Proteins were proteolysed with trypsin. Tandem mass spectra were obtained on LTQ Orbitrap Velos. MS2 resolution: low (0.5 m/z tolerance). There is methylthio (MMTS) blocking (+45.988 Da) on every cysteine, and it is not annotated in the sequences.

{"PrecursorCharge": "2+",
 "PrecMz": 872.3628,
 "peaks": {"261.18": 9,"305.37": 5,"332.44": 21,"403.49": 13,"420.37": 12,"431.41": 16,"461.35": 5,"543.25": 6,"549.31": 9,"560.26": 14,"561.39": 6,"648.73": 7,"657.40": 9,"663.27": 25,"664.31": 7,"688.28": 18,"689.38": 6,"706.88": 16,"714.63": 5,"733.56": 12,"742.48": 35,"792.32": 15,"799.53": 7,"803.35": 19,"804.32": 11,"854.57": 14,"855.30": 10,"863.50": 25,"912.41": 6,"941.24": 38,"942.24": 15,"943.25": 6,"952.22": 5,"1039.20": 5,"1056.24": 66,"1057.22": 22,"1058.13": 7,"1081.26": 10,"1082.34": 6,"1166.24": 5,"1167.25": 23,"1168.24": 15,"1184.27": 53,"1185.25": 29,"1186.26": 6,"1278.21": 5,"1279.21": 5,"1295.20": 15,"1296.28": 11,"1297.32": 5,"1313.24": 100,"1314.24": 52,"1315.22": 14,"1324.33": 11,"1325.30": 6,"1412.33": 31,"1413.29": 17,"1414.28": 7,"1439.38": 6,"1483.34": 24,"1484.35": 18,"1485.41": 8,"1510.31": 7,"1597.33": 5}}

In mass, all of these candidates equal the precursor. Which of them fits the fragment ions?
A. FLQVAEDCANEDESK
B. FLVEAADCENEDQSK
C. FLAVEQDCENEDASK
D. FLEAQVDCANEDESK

The peptide is FLAVEQDCENEDASK (C).

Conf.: almost certain
Explained peaks:
- b2+, 261.18
- y4+, 420.37
- b4+, 431.41
- b5-NH3+, 543.25
- y5+, 549.31
- b5+, 560.26
- b5+ iso1, 561.39
- y11++, 657.40
- y6+, 663.27
- y6+ iso1, 664.31
- b6+, 688.28
- b6+ iso1, 689.38
- y12++, 706.88
- y13++, 742.48
- y7+, 792.32
- b7+, 803.35
- b7+ iso1, 804.32
- prec-H2O++, 863.50
- y8+, 941.24
- y8+ iso1, 942.24
- b8+, 952.22
- y9-NH3+, 1039.20
- y9+, 1056.24
- y9+ iso1, 1057.22
- b9+, 1081.26
- b9+ iso1, 1082.34
- y10-H2O+, 1166.24
- y10-NH3+, 1167.25
- y10-NH3+ iso1, 1168.24
- y10+, 1184.27
- y10+ iso1, 1185.25
- y11+, 1313.24
- y11+ iso1, 1314.24
- b11+, 1324.33
- b11+ iso1, 1325.30
- y12+, 1412.33
- y12+ iso1, 1413.29
- b12+, 1439.38
- y13+, 1483.34
- y13+ iso1, 1484.35
- b13+, 1510.31
- b14+, 1597.33